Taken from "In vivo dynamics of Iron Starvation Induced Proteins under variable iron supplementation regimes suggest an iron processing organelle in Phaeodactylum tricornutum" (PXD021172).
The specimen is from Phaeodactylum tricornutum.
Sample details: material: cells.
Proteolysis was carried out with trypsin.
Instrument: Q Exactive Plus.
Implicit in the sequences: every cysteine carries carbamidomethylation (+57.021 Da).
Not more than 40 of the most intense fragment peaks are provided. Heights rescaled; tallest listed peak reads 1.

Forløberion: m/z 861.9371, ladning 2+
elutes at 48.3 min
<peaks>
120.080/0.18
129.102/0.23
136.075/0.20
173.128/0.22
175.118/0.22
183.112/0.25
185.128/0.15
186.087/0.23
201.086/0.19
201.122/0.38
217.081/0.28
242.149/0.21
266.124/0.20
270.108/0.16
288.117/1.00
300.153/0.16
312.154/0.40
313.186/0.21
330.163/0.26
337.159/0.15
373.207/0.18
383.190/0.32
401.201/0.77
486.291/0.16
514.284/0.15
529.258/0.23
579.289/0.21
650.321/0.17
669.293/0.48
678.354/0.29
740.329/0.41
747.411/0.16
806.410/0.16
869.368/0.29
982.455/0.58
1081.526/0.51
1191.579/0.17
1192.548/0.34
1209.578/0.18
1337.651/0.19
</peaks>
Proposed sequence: ISEALQVLEAHQAGQE
Certainty: confident, 99%
Modified residues: none | Elemental formula: C73H119N21O27 | Calculated monoisotopic mass: 1721.8584 Da | Precursor error: +0.7 ppm | Backbone bonds with an ion: 9 of 15 | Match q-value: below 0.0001 | Species: Phaeodactylum tricornutum | Measured neutral mass: 1721.860 Da | Residues the ladder does not order: I1-S2, H11-E16
Explained peaks: y6+ (669.293), y7+ (740.329), y8+ (869.368), y9+ (982.455), y10+ (1081.526), y11+ (1209.578), b2+ (201.122), b3+ (330.163), b4+ (401.201), b5+ (514.284), y11-H2O+ (1191.579), y11-NH3+ (1192.548), b2-H2O+ (183.112), b3-H2O+ (312.154), b4-H2O+ (383.190), a2+ (173.128), a4+ (373.207), a5+ (486.291), internal-AL (185.128), internal-GQ (186.087), internal-EA (201.086), internal-SE (217.081), internal-LQ (242.149), internal-HQ (266.124), internal-SEA-H2O (270.108), internal-SEA (288.117), internal-ALQ (313.186), internal-AHQ (337.159)